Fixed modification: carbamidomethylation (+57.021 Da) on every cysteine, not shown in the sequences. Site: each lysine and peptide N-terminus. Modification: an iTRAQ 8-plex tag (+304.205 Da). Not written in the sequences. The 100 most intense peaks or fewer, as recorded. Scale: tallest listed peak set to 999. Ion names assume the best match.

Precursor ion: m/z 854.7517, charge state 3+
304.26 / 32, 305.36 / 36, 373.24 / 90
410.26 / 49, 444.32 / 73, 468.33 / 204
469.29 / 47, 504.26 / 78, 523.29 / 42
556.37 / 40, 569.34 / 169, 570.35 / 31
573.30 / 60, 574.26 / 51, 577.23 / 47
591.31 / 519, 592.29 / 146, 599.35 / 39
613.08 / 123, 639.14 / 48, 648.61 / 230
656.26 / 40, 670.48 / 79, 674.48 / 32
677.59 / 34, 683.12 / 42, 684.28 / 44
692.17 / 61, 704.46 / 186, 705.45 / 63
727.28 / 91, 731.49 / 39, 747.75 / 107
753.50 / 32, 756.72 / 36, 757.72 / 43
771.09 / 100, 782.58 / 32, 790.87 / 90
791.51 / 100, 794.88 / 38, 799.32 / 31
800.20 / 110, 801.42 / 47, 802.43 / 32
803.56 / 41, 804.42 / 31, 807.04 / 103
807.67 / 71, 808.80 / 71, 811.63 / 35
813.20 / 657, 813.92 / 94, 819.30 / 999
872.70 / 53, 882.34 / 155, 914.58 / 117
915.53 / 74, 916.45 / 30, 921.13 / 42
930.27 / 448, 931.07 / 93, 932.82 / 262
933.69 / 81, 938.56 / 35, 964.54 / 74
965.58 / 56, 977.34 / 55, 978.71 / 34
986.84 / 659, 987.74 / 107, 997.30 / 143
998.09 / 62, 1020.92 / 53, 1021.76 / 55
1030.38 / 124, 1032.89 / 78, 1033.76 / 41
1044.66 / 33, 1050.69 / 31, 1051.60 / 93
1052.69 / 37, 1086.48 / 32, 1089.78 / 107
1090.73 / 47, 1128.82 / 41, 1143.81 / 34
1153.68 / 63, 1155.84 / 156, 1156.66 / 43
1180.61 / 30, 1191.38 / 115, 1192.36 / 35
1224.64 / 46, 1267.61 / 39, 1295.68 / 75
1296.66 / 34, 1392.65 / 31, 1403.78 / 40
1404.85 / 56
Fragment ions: y4 at 504.26, y5 at 591.31, y6 at 704.46, y8 at 964.54, y9 at 1051.60, y10 at 1180.61, y11 at 1267.61, y16^2 at 813.20, b1 at 468.33, b2 at 569.34, b4 at 753.50, b6 at 938.56, b9 at 1153.68, b10 at 1224.64, b10^2 at 613.08, b11 at 1295.68, b11^2 at 648.61, b14^2 at 800.20, b16^2 at 930.27, b17^2 at 986.84, b18^2 at 1030.38, b20^2 at 1155.84, b21^2 at 1191.38, y5-H2O at 573.30, b14-H2O^2 at 790.87, b1 isotope at 469.29, b2 isotope at 570.35, y5 isotope at 592.29, y8 isotope at 965.58, y9 isotope at 1052.69, b11 isotope at 1296.66
Putative peptide: YTPSGQSGAAASESLFISNHAY (almost certain, 99%)
Modified residues: only the fixed ones; Calculated monoisotopic mass: 2561.2341 Da; Mass error: -0.3 ppm; Backbone bonds with an ion: 15 of 21; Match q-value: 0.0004

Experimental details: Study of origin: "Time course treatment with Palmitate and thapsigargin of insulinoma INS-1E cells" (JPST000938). Taxonomy: Rattus rattus. Recorded for this sample: material: INS-1E insulinoma cells; strain: INS-1E. The sample was digested using trypsin. Data were collected with CID fragmentation on LTQ Orbitrap Velos. Fragment tolerance: 0.5 m/z.